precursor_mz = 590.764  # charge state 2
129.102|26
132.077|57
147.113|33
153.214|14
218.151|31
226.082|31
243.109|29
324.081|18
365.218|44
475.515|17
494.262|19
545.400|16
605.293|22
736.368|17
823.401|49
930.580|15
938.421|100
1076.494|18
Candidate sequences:
  NQDSNQEFAK - firm
Elemental formula: C48H73N15O20
Monoisotopic mass: 1179.5156 Da
Intensity explained: 72%
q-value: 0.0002
Precursor neutral mass: 1179.513 Da
Fragment assignments: y8 938.42; y7 823.40; y3 365.22; y1 147.11; b2-NH3 226.08; y2 218.15; b2 243.11; y1-H2O 129.10; y5-NH3 605.29; y4 494.26; y6 736.37

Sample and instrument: The sample comes from Saccharomyces cerevisiae. Enzymatic digestion was performed using trypsin. Note that the instrument was Orbitrap Exploris 480.